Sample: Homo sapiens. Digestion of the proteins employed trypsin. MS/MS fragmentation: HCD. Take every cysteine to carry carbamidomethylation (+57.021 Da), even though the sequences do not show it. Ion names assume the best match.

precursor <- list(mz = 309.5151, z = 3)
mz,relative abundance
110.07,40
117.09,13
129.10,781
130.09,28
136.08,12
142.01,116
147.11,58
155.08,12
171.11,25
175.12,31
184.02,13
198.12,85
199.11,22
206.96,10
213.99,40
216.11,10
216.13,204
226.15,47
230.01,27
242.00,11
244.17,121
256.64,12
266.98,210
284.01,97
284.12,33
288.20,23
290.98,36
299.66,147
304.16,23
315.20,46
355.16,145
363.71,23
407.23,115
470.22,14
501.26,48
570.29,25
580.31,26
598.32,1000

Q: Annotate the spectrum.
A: 129.10 (y_1-H2O), 130.09 (y_1-NH3), 147.11 (y_1), 155.08 (int. PG), 198.12 (int. SK-H2O), 216.13 (int. SK), 226.15 (y_2-H2O), 244.17 (y_2), 284.12 (int. PGE), 299.66 (y_6++), 315.20 (y_3), 355.16 (int. PGEA), 363.71 (y_7++), 407.23 (y_8++), 501.26 (y_5), 580.31 (y_6-H2O), 598.32 (y_6)

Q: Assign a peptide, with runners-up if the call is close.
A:
  ISKPGEAPK 99%

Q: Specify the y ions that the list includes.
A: y1, y2, y3, y5, y6, y7 and y8.

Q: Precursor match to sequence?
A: The error is +0.2 ppm relative to the theoretical m/z of 309.5150.

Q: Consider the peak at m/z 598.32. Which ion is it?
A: The annotation at m/z 598.32 is y_6, which stands for the last 6 residues (PGEAPK), charge 1+.